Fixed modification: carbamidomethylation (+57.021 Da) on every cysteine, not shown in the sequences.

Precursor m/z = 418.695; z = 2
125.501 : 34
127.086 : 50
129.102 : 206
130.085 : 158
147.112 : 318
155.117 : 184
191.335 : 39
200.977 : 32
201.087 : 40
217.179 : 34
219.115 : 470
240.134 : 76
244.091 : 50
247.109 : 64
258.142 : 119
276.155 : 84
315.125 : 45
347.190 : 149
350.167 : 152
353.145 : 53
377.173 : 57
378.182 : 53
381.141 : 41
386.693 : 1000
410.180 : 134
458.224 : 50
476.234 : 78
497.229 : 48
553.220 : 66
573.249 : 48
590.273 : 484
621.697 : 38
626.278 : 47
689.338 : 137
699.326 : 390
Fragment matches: 129.102 -> y1-H2O | 130.085 -> y1-NH3 | 147.112 -> y1 | 201.087 -> int EA | 219.115 -> a2 | 244.091 -> int NE | 247.109 -> b2 | 258.142 -> y2-H2O | 276.155 -> y2 | 315.125 -> int NEA | 347.190 -> y3 | 386.693 -> prec-CH4SO 2+ | 410.180 -> prec-NH3 2+ | 458.224 -> y4-H2O | 476.234 -> y4 | 497.229 -> b5-CH4SO | 573.249 -> y5-NH3 | 590.273 -> y5 | 626.278 -> b6-CH4SO | 689.338 -> y6
Best hit: M[Oxidation]VNEAEK
Probability correct: 0.99
Elemental formula: C33H57N9O14S
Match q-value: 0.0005
Protein match: Heat shock protein hsp-1 (hsp-1, P09446)
Residues: 519-525
Protein's organism: Caenorhabditis elegans
Observed mass: 835.375 Da
Residues whose order the peaks leave open: none

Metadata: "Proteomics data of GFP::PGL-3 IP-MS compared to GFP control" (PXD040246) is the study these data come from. In terms of species, the sample is from Caenorhabditis elegans. The sample: material: embryos; treatment: heat stress (26 °C); extract: GFP-Trap immunoprecipitation. Proteins were digested with trypsin. Instrument: Orbitrap Exploris 480, HCD.